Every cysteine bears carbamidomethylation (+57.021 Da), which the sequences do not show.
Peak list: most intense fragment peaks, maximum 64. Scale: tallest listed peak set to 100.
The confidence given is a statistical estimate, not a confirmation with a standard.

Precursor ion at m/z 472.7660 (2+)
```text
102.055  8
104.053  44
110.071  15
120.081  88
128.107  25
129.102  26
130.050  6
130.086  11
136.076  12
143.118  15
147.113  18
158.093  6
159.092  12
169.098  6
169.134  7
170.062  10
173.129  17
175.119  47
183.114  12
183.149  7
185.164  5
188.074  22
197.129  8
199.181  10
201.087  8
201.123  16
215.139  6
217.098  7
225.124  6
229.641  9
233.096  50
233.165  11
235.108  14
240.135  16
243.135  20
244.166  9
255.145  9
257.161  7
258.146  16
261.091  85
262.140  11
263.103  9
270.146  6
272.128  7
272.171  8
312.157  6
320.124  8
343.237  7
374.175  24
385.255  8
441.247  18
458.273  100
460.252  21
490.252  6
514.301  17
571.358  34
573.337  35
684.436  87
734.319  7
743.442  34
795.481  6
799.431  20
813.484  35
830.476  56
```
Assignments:
- 175.12: y1
- 458.27: y4
- 229.64: y4(2+)
- 571.36: y5
- 684.44: y6
- 813.48: y7
- 261.09: b2
- 374.18: b3
- 158.09: y1-17
- 257.16: y2-17
- 441.25: y4-17
- 795.48: y7-18
- 233.10: a2
- 215.14: int. EL-28
- 225.12: int. EL-18
- 243.14: int. EL
- 102.06: imm(E)
- 104.05: imm(M)
Peptide call: MELLPSVR, probability 99%
Modifications: none
Molecular formula: C41H73N11O12S
Calculated monoisotopic mass: 943.5161 Da
Mass error: +1.4 ppm
Cleavages seen: 5 of 7
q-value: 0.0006
Protein: Beta-galactosidase (100302607, A0A8R2R023)
Measured neutral mass: 943.517 Da
Probable second peptide in the scan: FDGIEIPR/2 at m/z 473.75, with b2 263.10, y2 272.17, b3 320.12, y3 385.26, y4 514.30, y7 799.43

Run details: The sample is from Bombyx mori. The digesting enzyme was trypsin. The spectra come from Orbitrap Exploris 480, and fragmentation was by HCD.